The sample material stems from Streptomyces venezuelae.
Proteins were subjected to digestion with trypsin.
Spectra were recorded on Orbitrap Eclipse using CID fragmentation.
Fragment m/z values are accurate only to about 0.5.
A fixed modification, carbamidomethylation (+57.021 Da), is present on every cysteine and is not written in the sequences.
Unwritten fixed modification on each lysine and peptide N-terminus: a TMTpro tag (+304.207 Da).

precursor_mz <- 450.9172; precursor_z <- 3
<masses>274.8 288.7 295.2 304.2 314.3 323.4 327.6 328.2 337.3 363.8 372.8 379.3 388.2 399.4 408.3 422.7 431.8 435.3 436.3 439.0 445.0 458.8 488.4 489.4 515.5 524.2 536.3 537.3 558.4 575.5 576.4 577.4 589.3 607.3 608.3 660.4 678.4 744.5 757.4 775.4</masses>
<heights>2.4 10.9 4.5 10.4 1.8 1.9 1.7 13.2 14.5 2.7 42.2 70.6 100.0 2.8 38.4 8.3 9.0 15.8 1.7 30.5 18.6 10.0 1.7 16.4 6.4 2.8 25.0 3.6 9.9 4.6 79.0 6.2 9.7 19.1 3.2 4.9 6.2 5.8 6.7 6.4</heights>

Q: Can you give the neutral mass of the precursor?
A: By the relation M = (m/z − 1.00728) × 3, M is 1349.730 Da.

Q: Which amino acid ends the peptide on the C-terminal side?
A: Arginine, R.

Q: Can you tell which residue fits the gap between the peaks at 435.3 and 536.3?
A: The gap equals 101.0 and corresponds to threonine (T), which has a residue mass of 101.0.

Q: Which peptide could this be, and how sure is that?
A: ALSPAATMER (confidence 0.99)

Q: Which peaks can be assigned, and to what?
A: 295.2 (y5-H2O^2), 304.2 (y2), 337.3 (b4^2), 363.8 (b5-H2O^2), 372.8 (b5^2), 379.3 (y7-H2O^2), 388.2 (y7^2), 399.4 (b6-H2O^2), 408.3 (b6^2), 422.7 (y8-H2O^2), 431.8 (y8^2), 435.3 (y3), 436.3 (y3 iso1), 445.0 (prec-H2O^3), 458.8 (b7^2), 489.4 (b2), 515.5 (b8-H2O^2), 536.3 (y4), 537.3 (y4 iso1), 558.4 (b3-H2O), 576.4 (b3), 577.4 (b3 iso1), 589.3 (b9^2 or y5-H2O), 607.3 (y5), 608.3 (y5 iso1), 660.4 (y6-H2O), 678.4 (y6), 744.5 (b5), 757.4 (y7-H2O), 775.4 (y7)

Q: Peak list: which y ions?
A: y2, y3, y4, y5, y6, y7 and y8.

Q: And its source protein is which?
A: Exodeoxyribonuclease 7 large subunit (xseA, A0A5P2APM8), residues 353 to 362.

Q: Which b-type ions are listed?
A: b2, b3, b4, b5, b6 and b7.

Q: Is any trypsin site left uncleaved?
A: No missed sites.